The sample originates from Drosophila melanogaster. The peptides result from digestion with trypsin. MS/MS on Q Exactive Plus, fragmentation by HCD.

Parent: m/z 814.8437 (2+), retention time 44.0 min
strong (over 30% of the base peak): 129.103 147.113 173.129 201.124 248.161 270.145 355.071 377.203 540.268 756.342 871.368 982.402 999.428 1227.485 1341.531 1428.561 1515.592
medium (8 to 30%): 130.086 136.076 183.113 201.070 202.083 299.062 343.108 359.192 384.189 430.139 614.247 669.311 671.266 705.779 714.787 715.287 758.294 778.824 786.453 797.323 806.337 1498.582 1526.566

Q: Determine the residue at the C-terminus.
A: It is lysine (K).

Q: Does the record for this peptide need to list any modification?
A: Yes. The peptide carries the following: N-ethylmaleimide on C5.

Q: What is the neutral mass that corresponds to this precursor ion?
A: 1627.673 Da, obtained as 2 × (m/z − 1.00728).

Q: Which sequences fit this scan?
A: ISSNC[Nethylmaleimide]QDSEYETK
Estimated confidence: 99%

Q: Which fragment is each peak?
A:
129.103,y1-18
130.086,y1-17
136.076,immonium Y
147.113,y1
173.129,a2
183.113,b2-18
201.124,b2
202.083,internal SN
248.161,y2
270.145,b3-18
343.108,internal NC[Nethylmaleimide]
359.192,y3-18
377.203,y3
384.189,b4-18
430.139,internal SNC[Nethylmaleimide]
540.268,y4
614.247,y9^2
669.311,y5
671.266,y10^2
705.779,y11-18^2
714.787,y11^2
715.287,y11^2 13C
756.342,y6
758.294,y12^2
871.368,y7
982.402,y8-17
999.428,y8
1227.485,y9
1341.531,y10
1428.561,y11
1515.592,y12